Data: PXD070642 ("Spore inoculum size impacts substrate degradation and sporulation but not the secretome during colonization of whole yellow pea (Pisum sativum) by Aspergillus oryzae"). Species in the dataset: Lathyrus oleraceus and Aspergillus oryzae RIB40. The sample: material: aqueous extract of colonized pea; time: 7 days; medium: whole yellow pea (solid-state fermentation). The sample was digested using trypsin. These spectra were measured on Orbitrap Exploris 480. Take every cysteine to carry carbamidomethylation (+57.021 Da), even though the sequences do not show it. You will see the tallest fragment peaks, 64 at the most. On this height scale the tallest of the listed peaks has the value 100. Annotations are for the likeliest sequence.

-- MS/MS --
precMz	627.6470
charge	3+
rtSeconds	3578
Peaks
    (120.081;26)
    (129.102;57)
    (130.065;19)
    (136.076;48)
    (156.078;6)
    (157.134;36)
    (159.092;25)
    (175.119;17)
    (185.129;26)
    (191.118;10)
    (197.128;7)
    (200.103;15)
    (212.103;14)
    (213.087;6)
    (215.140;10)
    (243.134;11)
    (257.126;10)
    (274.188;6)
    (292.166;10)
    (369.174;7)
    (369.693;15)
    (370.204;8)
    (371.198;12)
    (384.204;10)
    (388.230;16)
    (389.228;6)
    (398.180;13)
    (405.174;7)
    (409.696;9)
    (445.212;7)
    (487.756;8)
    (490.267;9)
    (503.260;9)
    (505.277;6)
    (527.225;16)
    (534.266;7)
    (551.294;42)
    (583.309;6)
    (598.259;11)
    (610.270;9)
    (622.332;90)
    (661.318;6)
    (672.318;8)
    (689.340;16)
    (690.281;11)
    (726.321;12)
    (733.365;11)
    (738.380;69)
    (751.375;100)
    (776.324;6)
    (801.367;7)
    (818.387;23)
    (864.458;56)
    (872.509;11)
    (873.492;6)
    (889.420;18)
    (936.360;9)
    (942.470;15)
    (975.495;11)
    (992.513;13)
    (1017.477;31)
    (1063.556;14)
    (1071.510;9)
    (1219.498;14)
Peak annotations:
- 751.38: y6
- 622.33: y5
- 864.46: y7
- 136.08: immonium Y
- 551.29: y4
- 1017.48: b8
- 159.09: immonium W
- 818.39: b6
- 889.42: b7
- 175.12: y1
- 689.34: b5
- 388.23: y3
- 527.23: internal PNWE
- 200.10: internal AQ
- 212.10: internal PN
- 1063.56: y9
- 992.51: y8
- 398.18: internal PNW
- 726.32: internal PNWEAQ
- 733.37: y6-H2O
- 598.26: internal PNWEA
- 975.50: y8-NH3
- 243.13: internal LE
- 292.17: b2
- 215.14: internal LE-CO
- 409.70: b6++
- 503.26: b4
- 672.32: b5-NH3
- 487.76: y8-H2O++
- 445.21: b7++
- 534.27: y4-NH3
- 274.19: y2
Putative IDs: {"KYPNWEAQLEAYNVR": 0.99}
Mods: none
Theoretical neutral mass: 1879.9217 Da
Precursor error: -1.3 ppm
Explained intensity: 60%
Protein: DNA, SC102 (AO090102000564, Q2UA33)
Observed mass: 1879.919 Da
Order not fixed by the main ion series: K1-Y2, P3-N4